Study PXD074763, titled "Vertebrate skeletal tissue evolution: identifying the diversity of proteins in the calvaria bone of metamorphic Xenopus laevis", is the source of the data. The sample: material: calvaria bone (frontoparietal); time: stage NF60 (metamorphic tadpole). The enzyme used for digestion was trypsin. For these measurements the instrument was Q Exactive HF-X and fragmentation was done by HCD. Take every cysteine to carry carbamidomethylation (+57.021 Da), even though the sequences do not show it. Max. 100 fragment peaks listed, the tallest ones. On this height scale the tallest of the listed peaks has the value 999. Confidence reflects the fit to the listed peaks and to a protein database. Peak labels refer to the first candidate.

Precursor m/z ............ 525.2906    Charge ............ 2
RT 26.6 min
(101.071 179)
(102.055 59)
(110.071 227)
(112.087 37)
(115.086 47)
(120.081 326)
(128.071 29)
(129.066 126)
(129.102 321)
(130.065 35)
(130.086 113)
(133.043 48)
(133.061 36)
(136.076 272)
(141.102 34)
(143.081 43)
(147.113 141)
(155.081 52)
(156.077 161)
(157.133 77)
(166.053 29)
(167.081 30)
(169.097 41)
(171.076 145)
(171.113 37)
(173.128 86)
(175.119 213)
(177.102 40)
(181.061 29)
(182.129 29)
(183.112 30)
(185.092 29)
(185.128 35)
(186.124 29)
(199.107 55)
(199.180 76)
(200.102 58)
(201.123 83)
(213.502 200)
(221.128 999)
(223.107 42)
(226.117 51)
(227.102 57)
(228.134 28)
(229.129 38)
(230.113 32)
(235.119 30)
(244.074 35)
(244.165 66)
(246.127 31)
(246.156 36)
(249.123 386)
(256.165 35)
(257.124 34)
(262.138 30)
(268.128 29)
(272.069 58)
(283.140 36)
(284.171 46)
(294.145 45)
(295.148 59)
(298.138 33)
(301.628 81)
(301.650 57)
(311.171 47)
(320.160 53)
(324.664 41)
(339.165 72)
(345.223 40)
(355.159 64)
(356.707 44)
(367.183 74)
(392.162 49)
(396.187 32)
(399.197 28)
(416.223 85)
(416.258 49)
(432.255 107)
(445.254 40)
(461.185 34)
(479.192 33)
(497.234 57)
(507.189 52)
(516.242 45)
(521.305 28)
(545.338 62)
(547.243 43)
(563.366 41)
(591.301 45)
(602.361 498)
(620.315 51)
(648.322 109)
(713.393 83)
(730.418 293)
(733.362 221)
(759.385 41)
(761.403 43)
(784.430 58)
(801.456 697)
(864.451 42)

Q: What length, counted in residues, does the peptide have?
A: Residue count: 10.

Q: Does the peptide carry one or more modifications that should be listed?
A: No, there is none to report.

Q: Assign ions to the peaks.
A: 175.12 y1, 246.16 y2, 345.22 y3, 432.26 y4, 545.34 y5, 602.36 y6, 730.42 y7, 801.46 y8, 249.12 b2, 320.16 b3, 229.13 y2-NH3, 713.39 y7-NH3, 356.71 y7-H2O(2+), 784.43 y8-NH3, 221.13 a2, 171.11 GL internal, 173.13 LS-CO internal, 183.11 LS-H2O internal, 200.10 AQ internal, 201.12 LS internal, 257.12 AQG internal, 101.07 imm Q, 112.09 imm R-NH3, 120.08 imm F

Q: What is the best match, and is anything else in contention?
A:
  TFAQGLSVAR | 99%